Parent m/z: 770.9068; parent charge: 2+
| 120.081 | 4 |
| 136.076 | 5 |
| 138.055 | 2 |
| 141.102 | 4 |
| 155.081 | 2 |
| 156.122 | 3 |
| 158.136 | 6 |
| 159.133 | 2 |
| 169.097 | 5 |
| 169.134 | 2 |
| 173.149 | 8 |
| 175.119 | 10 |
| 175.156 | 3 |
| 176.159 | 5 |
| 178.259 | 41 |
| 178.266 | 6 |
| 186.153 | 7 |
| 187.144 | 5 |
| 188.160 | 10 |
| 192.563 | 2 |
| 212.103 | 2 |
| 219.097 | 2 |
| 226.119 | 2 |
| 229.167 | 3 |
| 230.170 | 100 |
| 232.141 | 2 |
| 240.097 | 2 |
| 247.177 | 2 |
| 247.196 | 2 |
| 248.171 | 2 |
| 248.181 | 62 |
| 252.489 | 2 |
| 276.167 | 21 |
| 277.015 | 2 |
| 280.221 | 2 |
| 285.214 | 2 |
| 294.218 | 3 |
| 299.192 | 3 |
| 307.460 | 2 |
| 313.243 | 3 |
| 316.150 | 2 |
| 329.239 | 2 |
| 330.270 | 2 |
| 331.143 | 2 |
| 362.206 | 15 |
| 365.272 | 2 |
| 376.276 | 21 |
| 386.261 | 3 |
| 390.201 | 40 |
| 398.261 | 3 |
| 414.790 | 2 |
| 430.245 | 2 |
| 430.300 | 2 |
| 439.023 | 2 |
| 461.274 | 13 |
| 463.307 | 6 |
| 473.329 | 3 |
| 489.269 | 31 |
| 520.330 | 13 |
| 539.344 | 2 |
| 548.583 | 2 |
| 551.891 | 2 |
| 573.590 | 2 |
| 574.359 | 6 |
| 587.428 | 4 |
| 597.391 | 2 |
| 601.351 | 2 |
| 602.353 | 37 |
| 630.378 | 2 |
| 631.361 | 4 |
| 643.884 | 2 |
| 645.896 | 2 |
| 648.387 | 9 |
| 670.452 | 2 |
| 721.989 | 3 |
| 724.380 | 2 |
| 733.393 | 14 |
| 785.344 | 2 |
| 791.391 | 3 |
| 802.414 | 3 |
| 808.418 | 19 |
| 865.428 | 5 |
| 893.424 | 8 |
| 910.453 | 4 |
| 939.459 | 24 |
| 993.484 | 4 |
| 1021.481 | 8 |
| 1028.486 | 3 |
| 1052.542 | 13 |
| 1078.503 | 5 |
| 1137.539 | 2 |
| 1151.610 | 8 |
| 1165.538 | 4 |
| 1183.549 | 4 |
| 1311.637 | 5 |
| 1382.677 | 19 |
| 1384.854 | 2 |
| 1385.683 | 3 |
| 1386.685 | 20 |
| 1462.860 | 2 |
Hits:
1. [TMT6plex]-C[Carbamidomethyl]VIMC[Carbamidomethyl]QGSK[TMT6plex]: high, 99%
Modifications: a TMT 6/10/11-plex tag on the N-terminus, carbamidomethylation on C1, carbamidomethylation on C5 and a TMT 6/10/11-plex tag on K9
Monoisotopic mass: 1539.7977 Da
Precursor mass error: +0.9 ppm
Share of listed intensity explained: 53%
Backbone bonds with an ion: 8 of 8
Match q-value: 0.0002
Source protein: U5 small nuclear ribonucleoprotein 200 kDa helicase (Snrnp200, A0A8C2MZ99)
Position in protein: 1702-1710
Neutral mass: 1539.799 Da
Ion assignments: 230.170 [cleaved tag], 362.206 [a1], 376.276 [y1], 390.201 [b1], 461.274 [a2], 463.307 [y2], 489.269 [b2], 520.330 [y3], 574.359 [a3], 602.353 [b3], 630.378 [y4-H2O], 631.361 [y4-NH3], 648.387 [y4], 733.393 [b4], 791.391 [y5-NH3], 808.418 [y5], 865.428 [a5], 893.424 [b5], 939.459 [y6], 993.484 [a6], 1021.481 [b6], 1052.542 [y7], 1078.503 [b7], 1137.539 [a8], 1151.610 [y8], 1165.538 [b8]

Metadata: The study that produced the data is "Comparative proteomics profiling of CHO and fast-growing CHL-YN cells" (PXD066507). The biological material was derived from Cricetulus griseus. Sample details: tmt channels: CHO-K1-IgG cells, CHL-YN-IgG cells, lung tissue (triplicates); fraction: 12. Peptides were generated by digestion with trypsin. Instrument = Orbitrap Fusion Lumos; fragmentation = HCD.